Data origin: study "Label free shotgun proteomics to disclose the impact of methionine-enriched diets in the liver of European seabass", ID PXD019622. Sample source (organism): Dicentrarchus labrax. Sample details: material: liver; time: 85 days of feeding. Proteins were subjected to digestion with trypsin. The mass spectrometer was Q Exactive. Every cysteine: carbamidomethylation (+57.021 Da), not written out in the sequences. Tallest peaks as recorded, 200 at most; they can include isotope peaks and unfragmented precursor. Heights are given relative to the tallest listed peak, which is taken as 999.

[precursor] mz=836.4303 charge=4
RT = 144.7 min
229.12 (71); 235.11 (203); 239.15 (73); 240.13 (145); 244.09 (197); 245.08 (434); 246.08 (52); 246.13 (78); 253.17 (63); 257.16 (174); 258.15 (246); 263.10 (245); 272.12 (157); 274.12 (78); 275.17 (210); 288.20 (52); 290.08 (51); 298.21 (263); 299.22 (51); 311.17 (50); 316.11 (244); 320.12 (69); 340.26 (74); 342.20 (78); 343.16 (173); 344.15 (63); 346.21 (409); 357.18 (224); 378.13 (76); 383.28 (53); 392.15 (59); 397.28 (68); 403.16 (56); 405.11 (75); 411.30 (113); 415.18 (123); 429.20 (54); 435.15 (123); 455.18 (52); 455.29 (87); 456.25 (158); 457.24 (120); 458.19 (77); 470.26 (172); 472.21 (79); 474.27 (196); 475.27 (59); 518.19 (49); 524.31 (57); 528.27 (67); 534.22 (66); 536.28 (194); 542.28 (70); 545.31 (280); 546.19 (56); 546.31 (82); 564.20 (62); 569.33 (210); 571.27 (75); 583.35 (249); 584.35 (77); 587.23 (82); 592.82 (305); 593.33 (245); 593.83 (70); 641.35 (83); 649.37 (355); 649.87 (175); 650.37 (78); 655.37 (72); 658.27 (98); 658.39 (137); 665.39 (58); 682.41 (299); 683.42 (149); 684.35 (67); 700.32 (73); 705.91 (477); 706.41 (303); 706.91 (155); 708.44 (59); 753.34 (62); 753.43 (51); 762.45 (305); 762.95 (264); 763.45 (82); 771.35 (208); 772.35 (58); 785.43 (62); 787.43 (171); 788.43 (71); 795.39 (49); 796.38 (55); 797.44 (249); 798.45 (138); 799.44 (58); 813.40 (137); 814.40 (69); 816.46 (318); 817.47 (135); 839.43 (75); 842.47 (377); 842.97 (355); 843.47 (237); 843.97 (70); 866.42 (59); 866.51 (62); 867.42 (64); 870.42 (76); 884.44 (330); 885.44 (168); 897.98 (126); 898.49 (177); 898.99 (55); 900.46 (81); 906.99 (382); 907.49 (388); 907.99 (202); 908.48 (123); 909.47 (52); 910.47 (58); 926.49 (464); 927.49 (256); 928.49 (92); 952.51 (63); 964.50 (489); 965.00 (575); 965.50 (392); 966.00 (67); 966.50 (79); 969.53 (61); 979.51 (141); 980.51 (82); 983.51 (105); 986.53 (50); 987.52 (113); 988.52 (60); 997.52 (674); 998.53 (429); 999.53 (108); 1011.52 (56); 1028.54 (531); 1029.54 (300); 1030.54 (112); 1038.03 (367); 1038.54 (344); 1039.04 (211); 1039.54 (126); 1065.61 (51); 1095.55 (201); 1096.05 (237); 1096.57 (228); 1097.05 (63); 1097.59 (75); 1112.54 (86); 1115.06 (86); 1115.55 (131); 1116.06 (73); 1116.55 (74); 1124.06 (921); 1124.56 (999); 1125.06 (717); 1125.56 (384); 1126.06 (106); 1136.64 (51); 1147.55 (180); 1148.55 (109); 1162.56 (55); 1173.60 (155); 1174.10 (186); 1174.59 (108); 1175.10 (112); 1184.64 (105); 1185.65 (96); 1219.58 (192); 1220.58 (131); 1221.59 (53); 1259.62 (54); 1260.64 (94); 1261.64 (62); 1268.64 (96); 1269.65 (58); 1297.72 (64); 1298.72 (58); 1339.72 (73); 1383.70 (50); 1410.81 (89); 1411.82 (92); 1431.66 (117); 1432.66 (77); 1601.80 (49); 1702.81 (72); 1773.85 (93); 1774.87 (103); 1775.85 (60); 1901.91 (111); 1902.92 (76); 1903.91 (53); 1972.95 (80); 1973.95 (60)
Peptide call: ILLDQVDEAVGDFDECILLRPDSALAQAQK
How sure: almost certain
Modifications: only the fixed ones
Elemental formula: C145H236N38O50S
Theoretical neutral mass: 3341.6813 Da
Mass error: +3.2 ppm
Backbone bonds with an ion: 24 of 29
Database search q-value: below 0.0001
Measured neutral mass: 3341.692 Da
Peak assignments: y2 at 275.17; y3 at 346.21; y4 at 474.27; y5 at 545.31; y6 at 658.39; y8 at 816.46; y10 at 1028.54; y11 at 1184.64; y11²⁺ at 592.82; y12 at 1297.72; y12²⁺ at 649.37; y13 at 1410.81; y13²⁺ at 705.91; y14²⁺ at 762.45; y15²⁺ at 842.47; y16²⁺ at 906.99; y17²⁺ at 964.50; y18²⁺ at 1038.03; y19²⁺ at 1095.55; y20²⁺ at 1124.06; y21²⁺ at 1173.60; b3 at 340.26; b4 at 455.29; b5 at 583.35; b6 at 682.41; b7 at 797.44; b8 at 926.49; b9 at 997.52; b12 at 1268.64; y2-H2O at 257.16; y2-NH3 at 258.15; y4-NH3 at 457.24; y10-NH3 at 1011.52; y16-H2O²⁺ at 897.98; y20-H2O²⁺ at 1115.06; y20-NH3²⁺ at 1115.55; b6-NH3 at 665.39; b9-H2O at 979.51; a8 at 898.49; a9 at 969.53; internal LD at 229.12; internal DF-CO at 235.11; internal DQ at 244.09; internal DE at 245.08; internal CI-CO at 246.13; internal DF at 263.10; internal VGD at 272.12; internal CI at 274.12; internal EC at 290.08; internal DEA at 316.11; internal GDF at 320.12; internal LLD at 342.20; internal DQV at 343.16; internal VDE at 344.15; internal LDQ at 357.18; internal DFD at 378.13; internal LLR at 383.28; internal FDE at 392.15; internal ECI at 403.16; internal DEC at 405.11; internal VDEA at 415.18; internal GDFD at 435.15; internal LDQV at 456.25; internal DQVD at 458.19; internal LLDQ at 470.26; internal QVDE at 472.21; internal DECI at 518.19; internal DE isotope at 246.08; y4 isotope at 475.27; y5 isotope at 546.31; b5 isotope at 584.35; y11²⁺ isotope at 593.33; y11²⁺ 2nd isotope at 593.83; y12²⁺ isotope at 649.87; y12²⁺ 2nd isotope at 650.37; b6 isotope at 683.42; y13²⁺ isotope at 706.41; y13²⁺ 2nd isotope at 706.91; y14²⁺ isotope at 762.95; y14²⁺ 2nd isotope at 763.45; b7 isotope at 798.45; b7 2nd isotope at 799.44; y8 isotope at 817.47; y15²⁺ isotope at 842.97; y15²⁺ 2nd isotope at 843.47; y15²⁺ 3rd isotope at 843.97; y16²⁺ isotope at 907.49; y16²⁺ 2nd isotope at 907.99; b8 isotope at 927.49; b8 2nd isotope at 928.49; y17²⁺ isotope at 965.00; y17²⁺ 2nd isotope at 965.50; y17²⁺ 3rd isotope at 966.00; b9-H2O isotope at 980.51; b9 isotope at 998.53; b9 2nd isotope at 999.53; y10 isotope at 1029.54; y10 2nd isotope at 1030.54; y18²⁺ isotope at 1038.54; y18²⁺ 2nd isotope at 1039.04; y18²⁺ 3rd isotope at 1039.54; y19²⁺ isotope at 1096.05; y20-NH3²⁺ isotope at 1116.06; y20-NH3²⁺ 2nd isotope at 1116.55; y20²⁺ isotope at 1124.56; y20²⁺ 2nd isotope at 1125.06; y20²⁺ 3rd isotope at 1125.56; y21²⁺ isotope at 1174.10; y21²⁺ 2nd isotope at 1174.59; y21²⁺ 3rd isotope at 1175.10; y11 isotope at 1185.65; b12 isotope at 1269.65; y12 isotope at 1298.72; y13 isotope at 1411.82